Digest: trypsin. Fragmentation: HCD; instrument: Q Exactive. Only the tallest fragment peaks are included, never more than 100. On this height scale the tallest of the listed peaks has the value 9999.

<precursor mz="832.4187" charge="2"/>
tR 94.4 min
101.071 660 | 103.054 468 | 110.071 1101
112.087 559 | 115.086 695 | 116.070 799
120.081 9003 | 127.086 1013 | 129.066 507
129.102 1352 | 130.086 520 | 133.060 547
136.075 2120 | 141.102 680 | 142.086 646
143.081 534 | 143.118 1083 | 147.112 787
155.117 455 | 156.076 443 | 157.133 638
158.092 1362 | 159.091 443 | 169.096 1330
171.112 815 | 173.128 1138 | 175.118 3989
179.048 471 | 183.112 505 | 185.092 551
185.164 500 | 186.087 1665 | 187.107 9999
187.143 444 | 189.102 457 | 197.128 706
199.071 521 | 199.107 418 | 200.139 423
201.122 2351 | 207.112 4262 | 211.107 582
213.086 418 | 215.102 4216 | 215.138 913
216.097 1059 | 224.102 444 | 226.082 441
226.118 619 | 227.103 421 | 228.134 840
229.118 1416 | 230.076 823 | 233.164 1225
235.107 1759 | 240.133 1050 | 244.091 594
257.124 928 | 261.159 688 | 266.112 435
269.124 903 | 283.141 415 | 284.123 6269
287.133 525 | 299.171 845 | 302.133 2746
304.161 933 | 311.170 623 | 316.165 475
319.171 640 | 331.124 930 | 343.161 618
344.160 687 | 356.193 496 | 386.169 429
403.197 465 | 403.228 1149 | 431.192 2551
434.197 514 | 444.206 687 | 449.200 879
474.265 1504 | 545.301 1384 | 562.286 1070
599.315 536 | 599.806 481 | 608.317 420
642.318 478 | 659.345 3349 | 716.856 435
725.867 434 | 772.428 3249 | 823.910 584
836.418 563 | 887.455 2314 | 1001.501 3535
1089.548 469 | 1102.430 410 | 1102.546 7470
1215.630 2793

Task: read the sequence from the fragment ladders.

Neutral precursor mass: 1662.823 Da, from m/z 832.4187 at charge 2+.

Beginning at water plus a proton (19.018), read the y ions from the C-terminus:
y1 175.118: +156.100 = R
y2 304.161: +129.043 = E
y3 403.228: +99.067 = V
y4 474.265: +71.037 = A
y5 545.301: +71.036 = A
y6 659.345: +114.044 = N
y7 772.428: +113.083 = L/I
y8 887.455: +115.027 = D
y9 1001.501: +114.046 = N
y10 1102.546: +101.045 = T
y11 1215.630: +113.084 = L/I
Remainder from the last y ion to MH+: 448.20 = unidentified residues

b ions: N-terminus first, starting mass one proton (1.007):
b2 215.102: +214.095 = a gap (could be D + V, in either order)
b3 302.133: +87.031 = S
b4 449.200: +147.067 = F
b5 562.286: +113.086 = L/I

From these steps alone: <214.095>SFLTNDLNAAVER. L is written for L/I.

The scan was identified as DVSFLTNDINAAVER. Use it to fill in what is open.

DV weighs 214.095, for the gap of 214.095.
Whole peptide: calculated 1662.821 Da, measured 1662.823.

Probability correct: 0.99
Peak annotations: y1 = 175.118, y2 = 304.161, y3 = 403.228, y4 = 474.265, y5 = 545.301, y6 = 659.345, y7 = 772.428, y8 = 887.455, y9 = 1001.501, y10 = 1102.546, y11 = 1215.630, y11++ = 608.317, b2 = 215.102, b3 = 302.133, b4 = 449.200, b5 = 562.286, y1-NH3 = 158.092, y2-NH3 = 287.133, y6-NH3 = 642.318, y11-H2O++ = 599.315, y11-NH3++ = 599.806, y13-NH3++ = 716.856, b3-H2O = 284.123, b4-H2O = 431.192, a2 = 187.107, AA-CO internal = 115.086, AA internal = 143.081, AV-CO internal = 143.118, AV internal = 171.112, NA internal = 186.087, LT-CO internal = 187.143, LT-H2O internal = 197.128, IN-CO internal = 200.139, DI-CO internal = 201.122, SF-CO internal = 207.112, LT internal = 215.138, TN internal = 216.097, IN internal = 228.134, DI internal = 229.118, ND internal = 230.076, FL-CO internal = 233.164, SF internal = 235.107, NAA internal = 257.124, FL internal = 261.159, INA internal = 299.171, TND internal = 331.124, NDI internal = 343.161, NAAV internal = 356.193, LTND internal = 444.206, imm R-NH3 = 112.087, imm F = 120.081